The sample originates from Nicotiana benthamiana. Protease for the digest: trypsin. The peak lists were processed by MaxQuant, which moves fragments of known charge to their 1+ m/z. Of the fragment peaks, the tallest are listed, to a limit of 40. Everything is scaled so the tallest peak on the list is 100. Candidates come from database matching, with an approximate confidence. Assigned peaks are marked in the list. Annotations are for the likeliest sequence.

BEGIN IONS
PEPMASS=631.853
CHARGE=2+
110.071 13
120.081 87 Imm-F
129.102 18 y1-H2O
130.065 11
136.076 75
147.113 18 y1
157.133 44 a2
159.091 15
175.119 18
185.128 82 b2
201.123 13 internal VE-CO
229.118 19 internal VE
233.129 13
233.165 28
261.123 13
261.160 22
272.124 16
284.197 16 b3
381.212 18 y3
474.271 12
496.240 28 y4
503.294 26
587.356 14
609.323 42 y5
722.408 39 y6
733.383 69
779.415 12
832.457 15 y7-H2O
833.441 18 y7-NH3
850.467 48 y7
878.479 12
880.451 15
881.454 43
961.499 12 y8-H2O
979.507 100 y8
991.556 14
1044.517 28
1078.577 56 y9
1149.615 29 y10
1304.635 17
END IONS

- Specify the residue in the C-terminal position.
  Lysine [K].

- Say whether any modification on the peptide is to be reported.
  No reportable modification.

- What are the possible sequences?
  LAVEQIIDSFK (prob. 99%)

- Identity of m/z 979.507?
  The ion at m/z 979.507 is y8, corresponding to the last 8 residues (EQIIDSFK), charge 1+.

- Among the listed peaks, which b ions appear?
  b2 and b3.